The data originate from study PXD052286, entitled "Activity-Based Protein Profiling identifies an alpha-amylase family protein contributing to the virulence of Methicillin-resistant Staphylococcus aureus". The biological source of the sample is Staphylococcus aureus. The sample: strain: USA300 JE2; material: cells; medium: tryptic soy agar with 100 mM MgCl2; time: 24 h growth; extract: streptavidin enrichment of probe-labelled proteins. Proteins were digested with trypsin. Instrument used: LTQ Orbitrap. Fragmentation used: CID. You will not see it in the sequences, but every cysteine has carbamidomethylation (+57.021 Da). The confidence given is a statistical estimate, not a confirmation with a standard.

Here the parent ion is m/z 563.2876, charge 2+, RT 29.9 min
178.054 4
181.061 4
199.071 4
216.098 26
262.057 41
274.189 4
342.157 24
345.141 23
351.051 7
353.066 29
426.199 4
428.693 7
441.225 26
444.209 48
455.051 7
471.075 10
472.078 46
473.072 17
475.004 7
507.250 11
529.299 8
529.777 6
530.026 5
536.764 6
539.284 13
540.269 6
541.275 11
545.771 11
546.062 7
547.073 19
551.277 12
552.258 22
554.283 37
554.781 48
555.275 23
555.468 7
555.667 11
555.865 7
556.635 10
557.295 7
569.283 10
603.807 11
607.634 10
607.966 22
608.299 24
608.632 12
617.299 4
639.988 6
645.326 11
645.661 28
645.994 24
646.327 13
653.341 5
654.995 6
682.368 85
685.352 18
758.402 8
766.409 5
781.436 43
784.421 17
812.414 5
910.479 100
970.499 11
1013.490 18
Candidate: SQEVIQVWH
Probability correct: 0.99
Mods: none | Formula: C51H76N14O15 | Monoisotopic mass: 1124.5615 Da | Cleavage: one end was not made by the enzyme | Residues whose order the peaks leave open: S1-Q2
Fragment annotation: 910.479 is y7 | 682.368 is y5 | 554.781 is precursor-NH3^2 | 444.209 is b4 | 781.436 is y6 | 554.283 is precursor-H2O^2 | 441.225 is y3 | 216.098 is b2 | 342.157 is y2 | 345.141 is b3 | 552.258 is y4-NH3 | 685.352 is b6 | 784.421 is b7 | 539.284 is b5-H2O | 970.499 is b8 | 569.283 is y4 | 529.299 is a5 | 557.295 is b5 | 540.269 is b5-NH3 | 766.409 is b7-H2O | 199.071 is b2-NH3 | 426.199 is b4-H2O